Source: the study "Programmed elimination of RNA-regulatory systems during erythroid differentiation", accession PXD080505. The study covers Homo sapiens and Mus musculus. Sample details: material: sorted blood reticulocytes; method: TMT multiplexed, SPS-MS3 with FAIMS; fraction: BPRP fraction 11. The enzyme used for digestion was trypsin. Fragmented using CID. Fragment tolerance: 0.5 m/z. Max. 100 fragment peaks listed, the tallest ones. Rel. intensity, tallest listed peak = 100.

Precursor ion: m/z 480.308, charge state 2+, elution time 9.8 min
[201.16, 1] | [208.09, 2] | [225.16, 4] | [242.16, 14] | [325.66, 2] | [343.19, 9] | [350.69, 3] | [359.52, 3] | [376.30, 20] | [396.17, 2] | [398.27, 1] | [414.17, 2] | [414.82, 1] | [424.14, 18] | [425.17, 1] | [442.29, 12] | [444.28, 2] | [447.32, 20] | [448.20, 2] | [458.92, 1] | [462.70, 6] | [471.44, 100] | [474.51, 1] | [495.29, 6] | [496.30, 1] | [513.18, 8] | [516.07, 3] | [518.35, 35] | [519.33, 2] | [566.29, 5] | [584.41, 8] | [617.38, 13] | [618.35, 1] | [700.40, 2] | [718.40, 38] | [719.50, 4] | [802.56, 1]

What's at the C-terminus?
Lysine, i.e. K.

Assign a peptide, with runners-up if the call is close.
IQTVAAK[TMT6plex]
Estimated confidence: 0.99
Alternatives: n/a

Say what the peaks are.
376.30 = y1, 447.32 = y2, 518.35 = y3, 617.38 = y4, 718.40 = y5, 242.16 = b2, 343.19 = b3, 442.29 = b4, 513.18 = b5, 584.41 = b6, 700.40 = y5-H2O, 350.69 = y5-H2O++, 225.16 = b2-NH3, 495.29 = b5-H2O, 566.29 = b6-H2O, 424.14 = y6++ or b4-H2O, 471.44 = precursor-H2O++, 448.20 = y2 iso1, 519.33 = y3 iso1, 618.35 = y4 iso1, 719.50 = y5 iso1